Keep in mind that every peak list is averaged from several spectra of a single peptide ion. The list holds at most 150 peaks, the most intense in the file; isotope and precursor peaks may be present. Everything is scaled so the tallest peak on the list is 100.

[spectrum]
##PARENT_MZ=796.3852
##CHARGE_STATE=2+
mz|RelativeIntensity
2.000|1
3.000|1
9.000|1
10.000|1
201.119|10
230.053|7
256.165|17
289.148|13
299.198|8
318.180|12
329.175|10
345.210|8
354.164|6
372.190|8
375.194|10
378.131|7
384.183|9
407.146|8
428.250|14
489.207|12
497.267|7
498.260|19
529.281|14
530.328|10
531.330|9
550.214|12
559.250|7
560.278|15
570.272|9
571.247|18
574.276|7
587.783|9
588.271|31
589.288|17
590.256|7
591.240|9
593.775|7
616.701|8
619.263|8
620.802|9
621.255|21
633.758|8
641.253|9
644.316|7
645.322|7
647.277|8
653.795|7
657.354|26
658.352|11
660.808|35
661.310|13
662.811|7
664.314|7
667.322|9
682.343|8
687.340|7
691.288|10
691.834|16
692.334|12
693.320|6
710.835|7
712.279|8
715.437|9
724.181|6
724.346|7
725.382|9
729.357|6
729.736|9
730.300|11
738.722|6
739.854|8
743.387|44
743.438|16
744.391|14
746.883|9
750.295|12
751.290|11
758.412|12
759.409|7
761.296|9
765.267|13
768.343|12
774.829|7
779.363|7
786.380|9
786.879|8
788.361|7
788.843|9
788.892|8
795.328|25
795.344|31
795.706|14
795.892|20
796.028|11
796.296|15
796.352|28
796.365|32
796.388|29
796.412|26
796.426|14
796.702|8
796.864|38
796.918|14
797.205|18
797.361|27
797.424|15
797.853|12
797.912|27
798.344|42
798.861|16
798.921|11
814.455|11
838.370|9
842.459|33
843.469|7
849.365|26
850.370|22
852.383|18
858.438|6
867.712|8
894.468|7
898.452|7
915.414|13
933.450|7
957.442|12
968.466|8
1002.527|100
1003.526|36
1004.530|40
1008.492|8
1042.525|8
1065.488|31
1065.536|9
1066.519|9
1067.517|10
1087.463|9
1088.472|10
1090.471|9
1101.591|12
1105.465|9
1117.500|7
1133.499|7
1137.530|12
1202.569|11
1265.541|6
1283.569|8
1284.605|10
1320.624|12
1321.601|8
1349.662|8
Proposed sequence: GVVATTDVVEAC(cam)TGVN
Est. probability: 0.99
Explained intensity: 18% | Bonds covered: 11 of 15 | Protein match: Malate dehydrogenase, cytoplasmic (Q08062) | Species: Zea mays
Peak identities:
mz,ion
256.17,b(3)
289.15,y(3)
372.19,y(4)-H2O
428.25,b(5)
529.28,b(6)
550.21,y(5)
621.26,y(6)
644.32,b(7)
725.38,b(8)-H2O
743.39,b(8)
744.39,b(8) 13C
750.30,y(7)
751.29,y(7) 13C
796.37,precursor 2+
814.46,a(9)
842.46,b(9)
843.47,b(9) 13C
849.37,y(8)
850.37,y(8) 13C
1042.53,b(11)
1202.57,b(12)
1265.54,y(12)

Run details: Organism: Zea mays. Acquired with CID fragmentation.